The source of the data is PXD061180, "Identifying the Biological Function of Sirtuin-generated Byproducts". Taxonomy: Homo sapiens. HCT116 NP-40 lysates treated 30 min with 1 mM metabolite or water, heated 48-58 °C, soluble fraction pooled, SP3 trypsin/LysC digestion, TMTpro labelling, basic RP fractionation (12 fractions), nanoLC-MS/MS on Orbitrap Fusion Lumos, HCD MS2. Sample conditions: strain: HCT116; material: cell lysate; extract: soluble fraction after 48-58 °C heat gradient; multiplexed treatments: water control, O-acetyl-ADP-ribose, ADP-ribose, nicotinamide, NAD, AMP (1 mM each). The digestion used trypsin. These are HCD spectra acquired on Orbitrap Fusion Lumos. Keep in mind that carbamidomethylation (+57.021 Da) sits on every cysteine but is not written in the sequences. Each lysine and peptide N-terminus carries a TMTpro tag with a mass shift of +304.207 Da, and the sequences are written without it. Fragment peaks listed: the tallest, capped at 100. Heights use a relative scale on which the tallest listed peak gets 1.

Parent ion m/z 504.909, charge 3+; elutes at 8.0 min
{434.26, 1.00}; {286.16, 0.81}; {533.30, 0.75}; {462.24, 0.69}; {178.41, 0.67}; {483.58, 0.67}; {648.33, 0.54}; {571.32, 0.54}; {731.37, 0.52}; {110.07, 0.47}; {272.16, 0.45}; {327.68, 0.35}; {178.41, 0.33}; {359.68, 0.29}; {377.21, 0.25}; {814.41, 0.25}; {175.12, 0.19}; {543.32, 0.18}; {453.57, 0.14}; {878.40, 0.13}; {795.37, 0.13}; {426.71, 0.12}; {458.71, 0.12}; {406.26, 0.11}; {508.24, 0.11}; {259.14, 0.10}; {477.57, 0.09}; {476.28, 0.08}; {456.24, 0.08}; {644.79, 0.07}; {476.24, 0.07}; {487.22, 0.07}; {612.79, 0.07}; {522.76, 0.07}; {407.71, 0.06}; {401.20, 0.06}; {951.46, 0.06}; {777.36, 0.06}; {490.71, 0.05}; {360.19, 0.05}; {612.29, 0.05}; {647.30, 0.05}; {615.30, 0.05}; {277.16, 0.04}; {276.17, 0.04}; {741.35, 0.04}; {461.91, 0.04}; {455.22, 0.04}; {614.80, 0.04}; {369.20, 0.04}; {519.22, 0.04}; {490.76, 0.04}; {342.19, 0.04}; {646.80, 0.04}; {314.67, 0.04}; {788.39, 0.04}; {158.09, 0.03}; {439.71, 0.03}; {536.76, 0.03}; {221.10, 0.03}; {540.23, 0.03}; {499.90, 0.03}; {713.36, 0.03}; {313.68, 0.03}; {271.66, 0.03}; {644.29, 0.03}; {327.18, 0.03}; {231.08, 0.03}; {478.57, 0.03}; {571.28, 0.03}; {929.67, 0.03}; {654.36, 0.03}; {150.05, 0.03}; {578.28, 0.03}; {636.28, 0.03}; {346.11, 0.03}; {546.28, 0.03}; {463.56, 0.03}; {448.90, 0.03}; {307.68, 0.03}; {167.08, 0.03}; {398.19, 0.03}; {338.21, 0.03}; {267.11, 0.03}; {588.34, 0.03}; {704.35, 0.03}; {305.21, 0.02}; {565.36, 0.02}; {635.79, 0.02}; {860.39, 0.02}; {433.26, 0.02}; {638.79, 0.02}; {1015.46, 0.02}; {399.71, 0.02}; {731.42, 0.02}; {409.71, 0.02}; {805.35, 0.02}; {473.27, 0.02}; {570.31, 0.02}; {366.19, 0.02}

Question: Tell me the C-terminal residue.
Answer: R (arginine).

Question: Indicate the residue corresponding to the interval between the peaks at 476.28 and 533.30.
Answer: The gap amounts to 57.02; the matching residue is glycine (G) at residue mass 57.02.

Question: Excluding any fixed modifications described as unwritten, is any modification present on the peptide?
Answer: Modified: yes (oxidation on M3 and oxidation on M4).

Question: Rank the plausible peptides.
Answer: EHM[Oxidation]M[Oxidation]DGVTTR
Posterior probability: 99%
Other contenders: none in contention

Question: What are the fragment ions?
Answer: 110.07 [immonium H] | 158.09 [y1-NH3] | 175.12 [y1] | 259.14 [y2-NH3] | 276.17 [y2] | 277.16 [b2-H2O++] | 286.16 [b2++] | 305.21 [intact tag] | 359.68 [b3++] | 360.19 [y3-NH3] | 366.19 [y7-CH4SO++] | 377.21 [y3] | 398.19 [y7++] | 406.26 [a1] | 434.26 [b1] | 476.28 [y4] | 483.58 [prec-CH4SO+++] | 490.71 [b5++] | 508.24 [y9-CH4SO++] | 519.22 [b6++] | 533.30 [y5] | 540.23 [y9++] | 543.32 [a2] | 571.32 [b2] | 648.33 [y6] | 654.36 [b3-CH4SO] | 731.37 [y7-CH4SO] | 777.36 [y7-H2O] | 795.37 [y7] | 878.40 [y8-CH4SO] | 1015.46 [y9-CH4SO]

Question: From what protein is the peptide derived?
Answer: Protein kinase C alpha type (PRKCA, P17252), residues 487 to 496.

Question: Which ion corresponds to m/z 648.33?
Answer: The ion at m/z 648.33 is y6, corresponding to the last 6 residues (DGVTTR), charge 1+.

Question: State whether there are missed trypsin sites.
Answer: There are none.